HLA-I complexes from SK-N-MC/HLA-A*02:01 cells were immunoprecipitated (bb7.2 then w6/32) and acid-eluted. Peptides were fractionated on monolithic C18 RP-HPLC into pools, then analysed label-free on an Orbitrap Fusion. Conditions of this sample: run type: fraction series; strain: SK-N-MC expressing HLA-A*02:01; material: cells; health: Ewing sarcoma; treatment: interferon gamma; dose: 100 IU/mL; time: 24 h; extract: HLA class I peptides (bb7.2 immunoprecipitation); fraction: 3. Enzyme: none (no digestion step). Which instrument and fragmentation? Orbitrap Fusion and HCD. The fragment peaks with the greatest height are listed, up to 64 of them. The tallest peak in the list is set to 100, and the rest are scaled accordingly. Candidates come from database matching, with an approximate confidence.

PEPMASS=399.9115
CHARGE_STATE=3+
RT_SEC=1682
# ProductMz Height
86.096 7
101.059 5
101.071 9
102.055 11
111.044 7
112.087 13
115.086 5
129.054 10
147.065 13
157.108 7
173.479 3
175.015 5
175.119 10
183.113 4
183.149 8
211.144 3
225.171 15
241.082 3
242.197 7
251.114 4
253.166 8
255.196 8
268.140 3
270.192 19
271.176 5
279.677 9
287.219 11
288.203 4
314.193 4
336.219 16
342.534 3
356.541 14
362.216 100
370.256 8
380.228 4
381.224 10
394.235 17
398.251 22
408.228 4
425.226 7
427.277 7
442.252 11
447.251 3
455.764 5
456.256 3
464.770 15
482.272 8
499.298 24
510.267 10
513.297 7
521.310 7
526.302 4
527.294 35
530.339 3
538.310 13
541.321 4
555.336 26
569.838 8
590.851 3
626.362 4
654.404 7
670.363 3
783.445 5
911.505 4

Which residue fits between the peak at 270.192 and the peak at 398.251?
Between the peaks lies a gap of 128.059, matching glutamine (Q), for which the residue mass is 128.059.

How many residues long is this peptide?
It contains 9 residues.

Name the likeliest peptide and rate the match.
1. RLQEVQRRL [99%]

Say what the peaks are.
288.20 = y2, 336.22 = y5++, 464.77 = y7++, 521.31 = y8++, 270.19 = b2, 398.25 = b3, 527.29 = b4, 626.36 = b5, 455.76 = b7++, 271.18 = y2-NH3, 427.28 = y3-NH3, 555.34 = y4-NH3, 654.40 = y5-NH3, 783.45 = y6-NH3, 911.51 = y7-NH3, 456.26 = y7-NH3++, 253.17 = b2-NH3, 381.22 = b3-NH3, 510.27 = b4-NH3, 447.25 = b7-NH3++, 242.20 = a2, 370.26 = a3, 499.30 = a4, 394.24 = p-NH3+++, 86.10 = immonium L/I, 101.07 = immonium Q, 102.06 = immonium E, 112.09 = immonium R-NH3